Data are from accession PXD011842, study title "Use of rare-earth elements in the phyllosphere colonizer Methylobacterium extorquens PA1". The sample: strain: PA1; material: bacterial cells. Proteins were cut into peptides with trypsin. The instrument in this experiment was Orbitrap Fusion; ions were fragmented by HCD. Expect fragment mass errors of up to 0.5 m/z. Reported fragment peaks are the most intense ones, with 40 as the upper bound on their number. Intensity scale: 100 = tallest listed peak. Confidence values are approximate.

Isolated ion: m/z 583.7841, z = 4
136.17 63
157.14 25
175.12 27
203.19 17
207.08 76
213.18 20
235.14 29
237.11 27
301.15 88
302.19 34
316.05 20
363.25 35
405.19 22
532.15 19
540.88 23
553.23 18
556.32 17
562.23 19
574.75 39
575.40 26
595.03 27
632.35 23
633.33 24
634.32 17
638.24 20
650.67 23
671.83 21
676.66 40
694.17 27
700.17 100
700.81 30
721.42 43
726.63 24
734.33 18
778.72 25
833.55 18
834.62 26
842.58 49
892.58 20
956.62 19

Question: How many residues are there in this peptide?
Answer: 21 residues.

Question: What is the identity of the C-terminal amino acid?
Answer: Arginine (R).

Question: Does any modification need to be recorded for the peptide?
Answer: No, none to report.

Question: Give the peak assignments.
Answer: 136.17 = Imm-Y, 157.14 = y1-H2O, 175.12 = y1, 207.08 = a2, 235.14 = b2, 532.15 = y4 or b5-H2O, 562.23 = y15+++, 633.33 = y5, 638.24 = y17+++, 676.66 = y18+++, 700.17 = y19+++, 778.72 = y14++, 833.55 = y15-H2O++, 842.58 = y15++, 956.62 = y17++ or y8

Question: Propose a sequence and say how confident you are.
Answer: AYADEVQAGRFPAEGHTYPPR (0.99)

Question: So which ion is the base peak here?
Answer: The peak at m/z 700.17 is the ion y19+++, which here means the last 19 residues (ADEVQAGRFPAEGHTYPPR), charge 3+.

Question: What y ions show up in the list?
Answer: y1, y5, y14, y15, y17, y18 and y19.

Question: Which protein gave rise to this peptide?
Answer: 3-methyl-2-oxobutanoate hydroxymethyltransferase (panB, A9W3L5), residues 254 to 274.